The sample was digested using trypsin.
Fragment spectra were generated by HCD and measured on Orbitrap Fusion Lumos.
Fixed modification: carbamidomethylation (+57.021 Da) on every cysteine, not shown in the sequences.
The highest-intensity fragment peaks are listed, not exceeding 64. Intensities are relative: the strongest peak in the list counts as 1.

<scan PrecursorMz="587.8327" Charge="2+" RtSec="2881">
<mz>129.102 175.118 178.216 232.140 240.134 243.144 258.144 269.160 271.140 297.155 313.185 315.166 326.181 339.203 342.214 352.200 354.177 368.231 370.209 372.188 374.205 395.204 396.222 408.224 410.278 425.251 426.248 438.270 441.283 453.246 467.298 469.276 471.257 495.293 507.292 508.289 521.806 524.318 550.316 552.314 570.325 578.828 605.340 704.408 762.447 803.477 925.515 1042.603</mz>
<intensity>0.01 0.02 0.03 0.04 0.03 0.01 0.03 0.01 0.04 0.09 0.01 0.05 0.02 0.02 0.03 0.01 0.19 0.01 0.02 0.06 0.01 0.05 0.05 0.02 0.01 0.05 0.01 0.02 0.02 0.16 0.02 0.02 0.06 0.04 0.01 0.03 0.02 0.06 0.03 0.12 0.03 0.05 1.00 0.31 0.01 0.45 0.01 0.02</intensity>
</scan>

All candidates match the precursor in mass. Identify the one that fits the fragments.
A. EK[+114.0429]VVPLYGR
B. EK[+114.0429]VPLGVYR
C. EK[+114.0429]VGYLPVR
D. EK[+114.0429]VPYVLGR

Selected: A, EK[+114.0429]VVPLYGR. b and y ions matched to peaks: 10 for A, 5 for B, 5 for C and 6 for D.

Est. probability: 99%
Peak annotations:
m/z 175.118: y1
m/z 232.140: y2
m/z 342.214: internal-K[+114.0429]V
m/z 354.177: b2-H2O
m/z 372.188: b2
m/z 374.205: internal-PLY
m/z 395.204: y3
m/z 441.283: internal-K[+114.0429]VV
m/z 453.246: b3-H2O
m/z 471.257: b3
m/z 508.289: y4
m/z 552.314: b4-H2O
m/z 570.325: b4
m/z 578.828: precursor-H2O++
m/z 605.340: y5
m/z 704.408: y6
m/z 762.447: b6-H2O
m/z 803.477: y7
m/z 925.515: b7-H2O